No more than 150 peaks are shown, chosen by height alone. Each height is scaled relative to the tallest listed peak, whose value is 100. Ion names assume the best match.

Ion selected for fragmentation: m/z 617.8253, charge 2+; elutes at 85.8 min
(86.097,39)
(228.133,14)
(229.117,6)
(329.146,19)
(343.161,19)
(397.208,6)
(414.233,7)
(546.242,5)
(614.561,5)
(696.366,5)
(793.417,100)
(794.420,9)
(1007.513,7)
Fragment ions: 696.366 [y6], 793.417 [y7 +P], 1007.513 [y9 +DV], 228.133 [b3 +GGI], 343.161 [b4 +D], 229.117 [int. ID], 86.097 [imm(L/I)], 794.420 [y7 M+1]
Top candidate: GGIDVPTYLGSR [90%]
Modified residues: none
Chemical formula: C54H87N15O18
Species: Chlamydomonas reinhardtii
Residues whose order the peaks leave open: G1-I3, T7-R12

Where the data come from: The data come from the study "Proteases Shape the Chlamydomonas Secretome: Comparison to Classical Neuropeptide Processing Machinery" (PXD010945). The sample comes from Chlamydomonas reinhardtii. The sample: material: soluble secretome of mating gametes; extract: SDS-PAGE gel slice, tryptic digest. Protein digestion was performed with trypsin. Measurements were performed with Orbitrap Fusion as the instrument.